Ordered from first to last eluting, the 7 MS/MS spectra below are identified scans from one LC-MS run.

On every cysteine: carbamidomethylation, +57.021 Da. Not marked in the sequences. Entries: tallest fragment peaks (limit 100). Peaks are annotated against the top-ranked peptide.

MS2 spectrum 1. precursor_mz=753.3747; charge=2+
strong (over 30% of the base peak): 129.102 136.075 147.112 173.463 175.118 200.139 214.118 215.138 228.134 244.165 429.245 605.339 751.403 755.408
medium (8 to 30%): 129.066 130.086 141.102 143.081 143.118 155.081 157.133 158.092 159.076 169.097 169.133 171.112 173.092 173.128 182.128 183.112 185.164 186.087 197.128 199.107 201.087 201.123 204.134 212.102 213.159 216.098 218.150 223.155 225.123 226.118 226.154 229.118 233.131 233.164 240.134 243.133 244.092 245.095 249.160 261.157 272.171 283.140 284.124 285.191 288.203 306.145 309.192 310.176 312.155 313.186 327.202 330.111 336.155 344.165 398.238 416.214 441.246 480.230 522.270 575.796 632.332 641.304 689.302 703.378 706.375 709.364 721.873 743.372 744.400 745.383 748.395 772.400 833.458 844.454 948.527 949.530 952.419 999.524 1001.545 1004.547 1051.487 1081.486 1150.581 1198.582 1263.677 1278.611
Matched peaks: 129.102 y_1-H2O, 130.086 y_1-NH3, 136.075 immonium Y, 147.112 y_1, 200.139 a_2, 204.134 y_2, 228.134 b_2, 309.192 b_3-H2O, 310.176 b_3-NH3, 327.202 b_3, 429.245 y_4, 952.419 y_8, 1051.487 y_9, 1278.611 y_11
First choice: QVVQVYCEAPQGK
How sure: 0.99

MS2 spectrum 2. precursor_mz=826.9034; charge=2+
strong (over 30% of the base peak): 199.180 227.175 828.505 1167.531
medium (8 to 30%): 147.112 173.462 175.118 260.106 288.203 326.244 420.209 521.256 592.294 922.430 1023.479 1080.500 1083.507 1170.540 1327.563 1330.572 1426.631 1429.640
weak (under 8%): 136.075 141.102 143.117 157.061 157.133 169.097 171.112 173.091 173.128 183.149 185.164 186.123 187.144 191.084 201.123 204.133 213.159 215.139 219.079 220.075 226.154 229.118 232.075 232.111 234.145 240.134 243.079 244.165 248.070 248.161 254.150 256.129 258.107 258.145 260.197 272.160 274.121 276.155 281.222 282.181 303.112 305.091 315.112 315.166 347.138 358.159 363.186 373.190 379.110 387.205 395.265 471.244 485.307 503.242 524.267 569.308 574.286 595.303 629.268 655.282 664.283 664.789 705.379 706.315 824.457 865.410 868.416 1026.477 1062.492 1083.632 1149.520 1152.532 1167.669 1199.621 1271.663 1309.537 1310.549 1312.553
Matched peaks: 147.112 y_1, 173.091 int(AT), 185.164 int(LV-CO), 199.180 a_2, 213.159 int(LV), 220.075 int(CS-CO), 227.175 b_2, 232.111 int(VC-CO), 248.070 int(CS), 258.145 y_2-H2O, 260.106 int(VC), 274.121 int(CI), 276.155 y_2, 305.091 int(CSG), 326.244 b_3, 347.138 int(VCS), 363.186 y_3, 373.190 int(LVC), 420.209 y_4, 503.242 y_5-H2O, 521.256 y_5, 574.286 y_6-H2O, 592.294 y_6, 655.282 y_13-H2O^2, 664.283 y_13^2, 664.789 y_13^2 M+1, 705.379 y_7, 865.410 y_8, 922.430 y_9, 1023.479 y_10, 1062.492 y_11-H2O, 1080.500 y_11, 1149.520 y_12-H2O, 1167.531 y_12, 1327.563 y_13, 1426.631 y_14
First choice: ILVCSGTGCIATGSEK
How sure: 0.99

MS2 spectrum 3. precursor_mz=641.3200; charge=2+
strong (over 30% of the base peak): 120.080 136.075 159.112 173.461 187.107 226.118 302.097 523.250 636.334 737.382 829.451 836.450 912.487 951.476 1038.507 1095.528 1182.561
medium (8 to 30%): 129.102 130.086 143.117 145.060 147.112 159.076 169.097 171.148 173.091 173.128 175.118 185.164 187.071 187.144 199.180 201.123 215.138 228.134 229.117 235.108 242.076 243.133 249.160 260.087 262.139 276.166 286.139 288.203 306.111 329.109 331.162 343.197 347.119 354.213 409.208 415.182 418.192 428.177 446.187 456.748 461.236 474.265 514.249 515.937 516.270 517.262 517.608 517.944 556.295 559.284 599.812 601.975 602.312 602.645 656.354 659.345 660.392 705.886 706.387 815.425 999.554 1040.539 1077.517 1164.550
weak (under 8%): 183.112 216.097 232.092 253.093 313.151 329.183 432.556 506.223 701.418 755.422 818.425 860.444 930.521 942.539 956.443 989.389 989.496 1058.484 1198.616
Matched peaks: 120.080 immonium F, 129.102 y_1-H2O, 130.086 y_1-NH3, 145.060 int(SG), 147.112 y_1, 159.112 a_2, 169.097 b_2-H2O, 173.128 int(VT-CO), 183.112 int(VT-H2O), 187.107 b_2, 187.144 int(TL-CO), 201.123 int(VT), 215.138 int(TL), 226.118 b_3-H2O, 228.134 int(LN), 232.092 int(SGS), 242.076 int(GSD-H2O), 260.087 int(GSD), 262.139 y_2, 313.151 b_4-H2O, 329.183 int(TLN), 331.162 b_4, 347.119 int(SGSD), 409.208 y_3, 418.192 a_5, 428.177 b_5-H2O, 446.187 b_5, 506.223 y_4-NH3, 523.250 y_4, 636.334 y_5, 737.382 y_6, 836.450 y_7, 951.476 y_8, 1038.507 y_9, 1077.517 y_10-H2O, 1095.528 y_10, 1164.550 y_11-H2O, 1182.561 y_11
First choice: VSGSDVTLNFDK
How sure: 0.99
Probable co-eluting peptide: DADLVVISAGAPQKPGETR (3+), giving 175.118 y_1, 187.071 b_2, 276.166 y_2, 302.097 b_3, 415.182 b_4, 514.249 b_5, 559.284 y_5, 912.487 y_8, 1040.539 y_10, 1198.616 y_12

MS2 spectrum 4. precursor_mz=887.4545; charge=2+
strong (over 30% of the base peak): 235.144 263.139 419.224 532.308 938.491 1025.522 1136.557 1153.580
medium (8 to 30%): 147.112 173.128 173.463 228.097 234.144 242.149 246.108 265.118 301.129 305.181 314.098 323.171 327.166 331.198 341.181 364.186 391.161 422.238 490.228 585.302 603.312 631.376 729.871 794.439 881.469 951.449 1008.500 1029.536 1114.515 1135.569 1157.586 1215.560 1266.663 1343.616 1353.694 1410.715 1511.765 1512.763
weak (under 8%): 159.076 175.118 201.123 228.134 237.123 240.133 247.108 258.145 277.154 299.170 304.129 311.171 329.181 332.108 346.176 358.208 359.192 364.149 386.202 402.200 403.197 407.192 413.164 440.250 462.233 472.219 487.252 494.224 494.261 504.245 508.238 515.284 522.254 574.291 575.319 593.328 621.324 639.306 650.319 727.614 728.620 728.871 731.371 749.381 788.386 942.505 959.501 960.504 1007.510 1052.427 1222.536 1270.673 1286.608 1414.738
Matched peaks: 147.112 y_1, 159.076 int(TG), 173.128 int(SL-CO), 201.123 int(SL), 228.097 int(TGS-H2O), 228.134 int(LN), 234.144 y_2, 235.144 a_2, 237.123 int(YT-CO), 240.133 int(GSL-H2O), 242.149 int(LQ), 246.108 int(TGS), 247.108 int(YT-H2O), 258.145 int(GSL), 263.139 b_2, 265.118 int(YT), 299.170 int(LNA), 305.181 y_3, 311.171 int(SLQ-H2O), 329.181 int(SLQ), 346.176 b_3-H2O, 359.192 int(TGSL), 364.186 b_3, 386.202 int(GSLQ), 402.200 y_4-NH3, 403.197 b_4-H2O, 407.192 int(GSYV), 419.224 y_4, 490.228 b_5-H2O, 508.238 b_5, 515.284 y_5-NH3, 532.308 y_5, 593.328 a_6, 603.312 b_6-H2O, 621.324 b_6, 631.376 y_6, 731.371 b_7-H2O, 749.381 b_7, 794.439 y_7, 881.469 y_8, 938.491 y_9, 1007.510 y_10-H2O, 1008.500 y_10-NH3, 1025.522 y_10, 1135.569 y_11-H2O, 1136.557 y_11-NH3, 1153.580 y_11, 1266.663 y_12, 1353.694 y_13, 1410.715 y_14, 1511.765 y_15, 1512.763 y_15 M+1
First choice: VYTGSLQSGSYVLNASK
How sure: 0.99

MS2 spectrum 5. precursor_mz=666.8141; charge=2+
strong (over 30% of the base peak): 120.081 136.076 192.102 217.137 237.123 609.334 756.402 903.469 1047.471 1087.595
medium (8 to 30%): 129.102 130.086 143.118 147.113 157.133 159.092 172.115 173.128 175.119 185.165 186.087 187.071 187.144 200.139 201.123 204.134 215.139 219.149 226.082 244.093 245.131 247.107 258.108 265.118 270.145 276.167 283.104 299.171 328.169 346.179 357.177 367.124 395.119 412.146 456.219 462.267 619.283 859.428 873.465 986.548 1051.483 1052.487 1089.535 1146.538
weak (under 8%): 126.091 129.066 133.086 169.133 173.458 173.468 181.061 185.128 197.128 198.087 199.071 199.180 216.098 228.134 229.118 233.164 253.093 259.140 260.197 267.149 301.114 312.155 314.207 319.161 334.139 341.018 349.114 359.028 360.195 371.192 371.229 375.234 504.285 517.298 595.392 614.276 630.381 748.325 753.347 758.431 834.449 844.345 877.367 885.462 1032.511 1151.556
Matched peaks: 120.081 immonium F, 175.119 y_1, 216.098 a_2, 226.082 b_2-H2O, 244.093 b_2, 259.140 y_2-NH3, 276.167 y_2, 283.104 b_3-H2O, 301.114 b_3, 334.139 int(GEF), 375.234 y_3, 412.146 b_4-H2O, 462.267 y_4, 609.334 y_5, 756.402 y_6, 885.462 y_7-H2O, 903.469 y_7, 1032.511 y_8, 1089.535 y_9
First choice: ENGEFFFSVTR
How sure: 0.99
Probable co-eluting peptide: YTSSLANLVGLEEYHDGK (3+), giving 147.113 y_1, 204.134 y_2, 265.118 b_2, 319.161 y_3, 456.219 y_4, 619.283 y_5, 748.325 y_6, 877.367 y_7, 1047.471 y_9, 1146.538 y_10

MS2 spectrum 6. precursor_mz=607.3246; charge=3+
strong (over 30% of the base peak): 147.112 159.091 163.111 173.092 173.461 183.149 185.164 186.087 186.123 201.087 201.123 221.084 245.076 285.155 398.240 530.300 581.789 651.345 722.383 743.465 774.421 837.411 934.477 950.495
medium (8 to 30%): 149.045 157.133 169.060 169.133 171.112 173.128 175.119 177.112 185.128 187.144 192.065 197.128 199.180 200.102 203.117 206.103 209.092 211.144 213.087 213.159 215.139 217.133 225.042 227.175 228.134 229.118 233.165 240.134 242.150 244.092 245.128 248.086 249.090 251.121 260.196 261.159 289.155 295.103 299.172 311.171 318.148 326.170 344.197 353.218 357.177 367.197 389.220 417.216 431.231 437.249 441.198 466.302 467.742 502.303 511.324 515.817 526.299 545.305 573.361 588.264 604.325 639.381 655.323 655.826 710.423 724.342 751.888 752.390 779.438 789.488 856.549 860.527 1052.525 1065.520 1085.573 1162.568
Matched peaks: 147.112 y_1, 169.060 b_2-NH3, 186.087 b_2, 244.092 int(DAG), 285.155 b_3, 289.155 y_5-NH3^2, 326.170 int(PDL), 357.177 int(LDAG), 367.197 y_3, 398.240 b_4, 441.198 int(PDLD), 511.324 b_5, 581.789 y_11^2, 651.345 y_6, 655.323 y_12^2, 655.826 y_12^2 M+1, 722.383 y_7, 837.411 y_8, 950.495 y_9, 1065.520 y_10, 1162.568 y_11
First choice: ANVLIFPDLDAGNIGYK
How sure: 0.98

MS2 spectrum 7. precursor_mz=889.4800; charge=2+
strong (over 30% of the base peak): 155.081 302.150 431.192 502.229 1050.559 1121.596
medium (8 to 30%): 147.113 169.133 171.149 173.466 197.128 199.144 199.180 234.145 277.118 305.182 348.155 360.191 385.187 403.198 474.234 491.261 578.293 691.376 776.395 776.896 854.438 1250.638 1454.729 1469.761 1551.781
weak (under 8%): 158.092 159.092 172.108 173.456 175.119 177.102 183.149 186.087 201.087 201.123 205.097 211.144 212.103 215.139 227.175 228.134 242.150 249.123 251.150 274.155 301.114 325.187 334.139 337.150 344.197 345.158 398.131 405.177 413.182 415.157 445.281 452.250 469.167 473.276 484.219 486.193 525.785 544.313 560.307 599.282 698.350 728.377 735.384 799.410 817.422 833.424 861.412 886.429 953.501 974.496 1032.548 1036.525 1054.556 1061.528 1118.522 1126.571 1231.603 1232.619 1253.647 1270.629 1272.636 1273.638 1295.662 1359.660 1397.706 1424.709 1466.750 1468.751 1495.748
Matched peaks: 147.113 y_1, 159.092 immonium W, 199.180 a_2, 227.175 b_2, 234.145 y_2, 302.150 int(PGF), 305.182 y_3, 334.139 int(GFE), 345.158 int(SWA), 348.155 int(FEA), 360.191 int(PVY), 405.177 int(GFEA), 431.192 int(PGFE), 473.276 int(PVYI), 474.234 y_4-NH3, 491.261 y_4, 502.229 int(PGFEA), 525.785 y_9^2, 560.307 int(PVYIS), 578.293 y_5, 599.282 int(PGFEAP), 691.376 y_6, 776.395 y_14^2, 776.896 y_14^2 M+1, 854.438 y_7, 953.501 y_8, 1032.548 y_9-H2O, 1050.559 y_9, 1121.596 y_10, 1232.619 y_11-H2O, 1250.638 y_11, 1397.706 y_12, 1454.729 y_13, 1551.781 y_14
First choice: LIPGFEAPVYISWASK
How sure: 0.99

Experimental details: Digestion enzyme: trypsin. Fragment spectra were generated by HCD and measured on Orbitrap Fusion.